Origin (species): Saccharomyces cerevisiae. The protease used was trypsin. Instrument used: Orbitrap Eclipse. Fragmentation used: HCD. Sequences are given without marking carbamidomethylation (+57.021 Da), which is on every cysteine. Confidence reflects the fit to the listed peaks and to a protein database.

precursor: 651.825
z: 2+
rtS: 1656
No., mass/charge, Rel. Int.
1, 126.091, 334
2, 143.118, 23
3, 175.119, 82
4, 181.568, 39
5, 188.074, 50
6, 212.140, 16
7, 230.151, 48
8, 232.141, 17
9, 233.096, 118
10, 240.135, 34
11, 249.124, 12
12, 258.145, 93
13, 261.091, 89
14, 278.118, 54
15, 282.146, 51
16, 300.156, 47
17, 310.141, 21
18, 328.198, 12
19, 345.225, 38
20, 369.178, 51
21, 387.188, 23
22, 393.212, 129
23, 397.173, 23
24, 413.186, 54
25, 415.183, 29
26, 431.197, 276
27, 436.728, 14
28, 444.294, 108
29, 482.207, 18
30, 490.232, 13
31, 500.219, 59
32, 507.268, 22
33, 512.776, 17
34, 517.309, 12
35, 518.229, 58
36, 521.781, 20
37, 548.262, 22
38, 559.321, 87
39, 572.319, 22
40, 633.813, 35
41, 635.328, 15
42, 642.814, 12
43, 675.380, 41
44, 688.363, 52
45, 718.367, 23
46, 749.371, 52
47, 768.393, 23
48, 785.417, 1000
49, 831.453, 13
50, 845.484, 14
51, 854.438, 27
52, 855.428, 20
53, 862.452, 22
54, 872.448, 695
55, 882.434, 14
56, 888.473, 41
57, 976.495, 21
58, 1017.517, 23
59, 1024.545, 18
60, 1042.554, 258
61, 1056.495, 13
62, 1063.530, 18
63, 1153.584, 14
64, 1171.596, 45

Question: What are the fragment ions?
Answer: y1 175.119 | y2 345.225 | y3 444.294 | y4 559.321 | y5 688.363 | y6 785.417 | y6^2 393.212 | y7 872.448 | y7^2 436.728 | y8 1042.554 | y8^2 521.781 | y9 1171.596 | b2 261.091 | b3 431.197 | b4 518.229 | y2-NH3 328.198 | y6-NH3 768.393 | y7-H2O 854.438 | y7-NH3 855.428 | y8-H2O 1024.545 | y8-H2O^2 512.776 | y9-H2O 1153.584 | b3-H2O 413.186 | b4-H2O 500.219 | a2 233.096 | a4 490.232 | prec-H2O^2 642.814 | int K(+42.01)S-CO 230.151 | int K(+42.01)S-H2O 240.135 | int K(+42.01)S 258.145 | int EK(+42.01)-H2O 282.146 | int EK(+42.01) 300.156 | int EK(+42.01)S-H2O 369.178 | int EK(+42.01)S 387.188 | immonium K(ac)-NH3 126.091 | immonium K(ac) 143.118

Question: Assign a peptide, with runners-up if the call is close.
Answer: MEK(+42.01)SPEDVK(+42.01)R (90%)

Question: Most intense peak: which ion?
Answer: The ion y6 accounts for m/z 785.417: the last 6 residues (PEDVKR), charge 1+.

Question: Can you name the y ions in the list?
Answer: y1, y2, y3, y4, y5, y6, y7, y8 and y9.

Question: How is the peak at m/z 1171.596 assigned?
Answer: m/z: 1171.596 | Ion: y9 | Description: the last 9 residues (EKSPEDVKR), charge 1+